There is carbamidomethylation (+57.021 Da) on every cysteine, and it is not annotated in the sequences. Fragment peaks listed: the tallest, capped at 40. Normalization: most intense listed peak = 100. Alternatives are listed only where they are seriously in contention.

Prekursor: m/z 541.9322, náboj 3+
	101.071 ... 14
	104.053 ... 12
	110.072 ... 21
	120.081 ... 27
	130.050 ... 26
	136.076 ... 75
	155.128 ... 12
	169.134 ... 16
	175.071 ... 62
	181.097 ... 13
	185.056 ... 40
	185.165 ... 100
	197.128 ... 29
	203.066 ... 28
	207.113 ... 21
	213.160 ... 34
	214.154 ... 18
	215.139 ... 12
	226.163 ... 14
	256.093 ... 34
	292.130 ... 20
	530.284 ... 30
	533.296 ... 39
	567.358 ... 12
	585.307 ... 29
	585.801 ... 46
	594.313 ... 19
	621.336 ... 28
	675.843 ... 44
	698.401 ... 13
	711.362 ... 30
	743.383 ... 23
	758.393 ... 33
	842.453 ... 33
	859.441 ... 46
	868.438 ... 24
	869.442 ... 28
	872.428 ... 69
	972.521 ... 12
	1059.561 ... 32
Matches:
1) DSAYQSITHYRPVS: 0.99
Modified residues: none
Elemental formula: C71H106N20O24
Theoretical neutral mass: 1622.7689 Da
Cleavages seen: 8 of 13
Protein match: Emerin (EMD, P50402)
Residues: 158-171
Protein's organism: Homo sapiens
Neutral mass: 1622.775 Da
Residues whose order the peaks leave open: D1-S2, Y10-S14
Interpreted peaks:
	101.071 ... 14 immonium Q
	104.053 ... 12 ?
	110.072 ... 21 immonium H
	120.081 ... 27 ?
	130.050 ... 26 ?
	136.076 ... 75 immonium Y
	155.128 ... 12 ?
	169.134 ... 16 internal PV-CO
	175.071 ... 62 a(2)
	181.097 ... 13 ?
	185.056 ... 40 b(2)-H2O
	185.165 ... 100 ?
	197.128 ... 29 internal PV
	203.066 ... 28 b(2)
	207.113 ... 21 ?
	213.160 ... 34 ?
	214.154 ... 18 ?
	215.139 ... 12 internal IT
	226.163 ... 14 ?
	256.093 ... 34 b(3)-H2O
	292.130 ... 20 internal YQ
	530.284 ... 30 y(9)++
	533.296 ... 39 ?
	567.358 ... 12 ?
	585.307 ... 29 y(10)-H2O++
	585.801 ... 46 y(10)-NH3++
	594.313 ... 19 y(10)++
	621.336 ... 28 y(5)
	675.843 ... 44 y(11)++
	698.401 ... 13 ?
	711.362 ... 30 y(12)++
	743.383 ... 23 ?
	758.393 ... 33 y(6)
	842.453 ... 33 ?
	859.441 ... 46 y(7)
	868.438 ... 24 ?
	869.442 ... 28 ?
	872.428 ... 69 ?
	972.521 ... 12 y(8)
	1059.561 ... 32 y(9)

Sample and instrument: The specimen is from Homo sapiens. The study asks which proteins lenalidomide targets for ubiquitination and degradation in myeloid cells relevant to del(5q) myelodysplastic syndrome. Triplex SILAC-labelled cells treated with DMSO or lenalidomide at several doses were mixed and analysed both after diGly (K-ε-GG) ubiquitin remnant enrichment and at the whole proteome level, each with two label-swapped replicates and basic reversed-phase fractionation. Recorded for this sample: extract: whole proteome; method: triplex SILAC (light/medium/heavy), basic reversed-phase fractionation, Q Exactive; silac mix: light DMSO, medium lenalidomide 1 uM, heavy lenalidomide 10 uM; fraction: 02. Precursors were fragmented using HCD.